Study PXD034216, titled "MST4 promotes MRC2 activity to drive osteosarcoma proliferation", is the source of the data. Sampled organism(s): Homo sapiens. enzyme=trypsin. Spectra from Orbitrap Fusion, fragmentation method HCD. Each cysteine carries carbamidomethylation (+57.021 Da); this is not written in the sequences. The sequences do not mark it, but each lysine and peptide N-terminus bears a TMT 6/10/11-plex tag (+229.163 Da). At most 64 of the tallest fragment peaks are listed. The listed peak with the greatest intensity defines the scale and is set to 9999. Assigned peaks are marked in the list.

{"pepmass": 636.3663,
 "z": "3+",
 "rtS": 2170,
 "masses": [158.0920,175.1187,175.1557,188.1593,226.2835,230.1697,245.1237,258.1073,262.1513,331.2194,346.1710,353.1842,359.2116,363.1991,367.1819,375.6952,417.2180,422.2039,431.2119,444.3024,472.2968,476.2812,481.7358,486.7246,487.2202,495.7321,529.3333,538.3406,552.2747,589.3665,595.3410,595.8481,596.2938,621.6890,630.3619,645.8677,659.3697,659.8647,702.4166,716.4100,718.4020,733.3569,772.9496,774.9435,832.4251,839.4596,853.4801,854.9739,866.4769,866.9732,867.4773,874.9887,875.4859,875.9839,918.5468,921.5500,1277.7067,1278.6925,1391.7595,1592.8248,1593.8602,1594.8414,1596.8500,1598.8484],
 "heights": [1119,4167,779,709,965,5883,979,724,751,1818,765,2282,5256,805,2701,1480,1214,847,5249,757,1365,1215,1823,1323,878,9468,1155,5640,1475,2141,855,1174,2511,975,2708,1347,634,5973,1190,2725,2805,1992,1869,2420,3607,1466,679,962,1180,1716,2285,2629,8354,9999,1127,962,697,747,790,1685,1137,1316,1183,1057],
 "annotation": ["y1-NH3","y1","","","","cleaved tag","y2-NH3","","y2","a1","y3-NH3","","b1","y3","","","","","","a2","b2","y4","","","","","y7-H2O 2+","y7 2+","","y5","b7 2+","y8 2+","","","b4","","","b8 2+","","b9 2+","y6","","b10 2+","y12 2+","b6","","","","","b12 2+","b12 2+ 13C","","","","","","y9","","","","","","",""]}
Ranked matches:
1. EIGTSDKEILTSR: 99%
Chemical formula: C76[13C]8H145N19[15N]2O28 | Calculated monoisotopic mass: 1906.0777 Da | Mass error: -0.3 ppm | Explained intensity: 45% | Protein's organism: Homo sapiens | Observed mass: 1906.077 Da